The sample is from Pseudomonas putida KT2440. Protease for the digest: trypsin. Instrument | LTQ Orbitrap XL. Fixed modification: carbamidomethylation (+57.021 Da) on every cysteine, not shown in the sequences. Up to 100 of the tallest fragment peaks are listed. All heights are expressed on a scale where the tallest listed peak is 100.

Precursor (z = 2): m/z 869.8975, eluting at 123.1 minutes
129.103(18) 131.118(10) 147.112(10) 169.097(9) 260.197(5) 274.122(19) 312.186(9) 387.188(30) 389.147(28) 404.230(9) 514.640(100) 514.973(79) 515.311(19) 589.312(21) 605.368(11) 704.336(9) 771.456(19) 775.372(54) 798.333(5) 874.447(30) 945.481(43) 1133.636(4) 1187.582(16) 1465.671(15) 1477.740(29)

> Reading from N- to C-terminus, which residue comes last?
Residue: lysine (K).

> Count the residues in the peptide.
It has 15 residues.

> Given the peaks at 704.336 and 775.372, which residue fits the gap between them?
A gap of 71.036 fits alanine (A), residue mass 71.037.

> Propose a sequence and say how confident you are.
1. LCDYNQAVADGQWAK (high)

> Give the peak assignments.
129.103: y1-H2O, 147.112: y1, 274.122: b2, 389.147: b3, 404.230: y3, 589.312: y5, 704.336: y6, 775.372: y7, 874.447: y8, 945.481: y9, 1187.582: y11, 1465.671: y13

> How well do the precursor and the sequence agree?
Error +1.4 ppm vs. calculated m/z 869.8963.

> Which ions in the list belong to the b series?
b2 and b3.